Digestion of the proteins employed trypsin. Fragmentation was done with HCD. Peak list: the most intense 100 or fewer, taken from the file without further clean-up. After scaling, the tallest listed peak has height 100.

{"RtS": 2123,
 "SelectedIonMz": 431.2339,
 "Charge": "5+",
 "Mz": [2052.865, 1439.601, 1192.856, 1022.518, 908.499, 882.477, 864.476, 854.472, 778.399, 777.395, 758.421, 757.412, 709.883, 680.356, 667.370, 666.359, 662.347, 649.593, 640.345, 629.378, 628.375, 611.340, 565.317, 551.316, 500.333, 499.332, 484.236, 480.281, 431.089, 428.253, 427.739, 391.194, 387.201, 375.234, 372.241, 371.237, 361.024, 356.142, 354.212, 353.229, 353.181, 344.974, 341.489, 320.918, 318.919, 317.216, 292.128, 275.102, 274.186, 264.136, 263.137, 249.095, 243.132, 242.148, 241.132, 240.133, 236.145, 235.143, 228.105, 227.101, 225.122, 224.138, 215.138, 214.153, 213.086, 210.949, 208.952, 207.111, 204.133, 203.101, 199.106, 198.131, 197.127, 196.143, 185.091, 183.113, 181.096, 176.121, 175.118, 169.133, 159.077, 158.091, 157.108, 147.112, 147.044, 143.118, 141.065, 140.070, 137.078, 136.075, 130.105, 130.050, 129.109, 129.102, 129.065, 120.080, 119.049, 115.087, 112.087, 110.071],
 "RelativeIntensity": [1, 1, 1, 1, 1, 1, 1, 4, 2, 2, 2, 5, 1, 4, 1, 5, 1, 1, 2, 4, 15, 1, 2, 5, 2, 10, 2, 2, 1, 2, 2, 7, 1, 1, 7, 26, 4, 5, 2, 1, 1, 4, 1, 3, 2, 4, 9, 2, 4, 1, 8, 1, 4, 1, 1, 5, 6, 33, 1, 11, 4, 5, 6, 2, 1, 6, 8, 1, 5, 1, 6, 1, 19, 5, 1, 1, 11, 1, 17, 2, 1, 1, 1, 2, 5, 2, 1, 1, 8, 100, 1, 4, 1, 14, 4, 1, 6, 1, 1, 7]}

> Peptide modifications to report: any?
None.

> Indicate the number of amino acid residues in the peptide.
It contains 18 residues.

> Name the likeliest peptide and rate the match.
VYQLETGLTRHPEEKPVR
Confidence in the match: very strong

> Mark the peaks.
136.075 immonium Y | 235.143 a2 | 371.237 y3 | 197.127 int(PV) | 175.118 y1 | 628.375 y5 | 227.101 int(PE) | 499.332 y4 | 292.128 int(YQ) | 263.137 b2 | 137.078 immonium Y isotope | 391.194 b3 | 110.071 immonium H | 372.241 y3 isotope | 215.138 int(LT) | 199.106 int(PE-CO) | 236.145 a2 isotope | 356.142 int(PEE) | 757.412 y6 | 243.132 int(LE) | 680.356 int(PEEKPV) | 274.186 y2 | 629.378 y5 isotope | 854.472 y7 | 225.122 int(LE-H2O) | 214.153 int(QL-CO) | 484.236 int(PEEK) | 427.739 y7 2+ | 500.333 y4 isotope | 758.421 y6 isotope | 565.317 y9-H2O 2+ | 169.133 int(PV-CO) | 354.212 y3-NH3 | 228.105 int(PE) isotope | 353.229 y3-H2O | 157.108 y1-H2O | 158.091 y1-NH3 | 611.340 y5-NH3 | 141.065 int(TG-H2O) | 176.121 y1 isotope | 242.148 int(QL) | 112.087 immonium R-NH3 | 198.131 int(PV) isotope | 159.077 int(TG)

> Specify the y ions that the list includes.
y1, y2, y3, y4, y5, y6 and y7.